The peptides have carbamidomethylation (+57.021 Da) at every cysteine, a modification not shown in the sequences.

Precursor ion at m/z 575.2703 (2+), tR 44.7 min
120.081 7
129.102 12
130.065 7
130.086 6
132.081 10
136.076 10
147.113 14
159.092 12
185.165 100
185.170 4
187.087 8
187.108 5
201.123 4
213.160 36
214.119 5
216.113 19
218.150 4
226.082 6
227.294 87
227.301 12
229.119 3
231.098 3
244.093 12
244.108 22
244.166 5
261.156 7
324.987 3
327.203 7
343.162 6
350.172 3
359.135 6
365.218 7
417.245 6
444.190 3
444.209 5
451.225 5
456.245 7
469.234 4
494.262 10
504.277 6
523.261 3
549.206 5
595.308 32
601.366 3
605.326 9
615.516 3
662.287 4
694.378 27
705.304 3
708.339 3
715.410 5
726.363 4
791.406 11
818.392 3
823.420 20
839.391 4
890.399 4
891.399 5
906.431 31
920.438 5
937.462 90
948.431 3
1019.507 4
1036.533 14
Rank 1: GWDWTSGVNK
Assignment confidence: 0.99
Mods: none; Theoretical neutral mass: 1148.5251 Da; Error: +0.8 ppm; Bond coverage: 7 of 9; Protein: Folate receptor beta (FOLR2, P14207); Precursor neutral mass: 1148.526 Da
Peak identities: 129.102 [y1-H2O], 130.086 [y1-NH3], 147.113 [y1], 159.092 [Imm-W], 216.113 [a2], 244.108 [b2], 261.156 [y2], 359.135 [b3], 417.245 [y4], 504.277 [y5], 605.326 [y6], 791.406 [y7], 906.431 [y8]

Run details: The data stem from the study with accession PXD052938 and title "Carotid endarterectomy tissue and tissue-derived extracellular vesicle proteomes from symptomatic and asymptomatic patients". The analysed material came from Homo sapiens. Proteolytic enzyme: trypsin. Fragmentation: HCD; instrument: Orbitrap Exploris 480.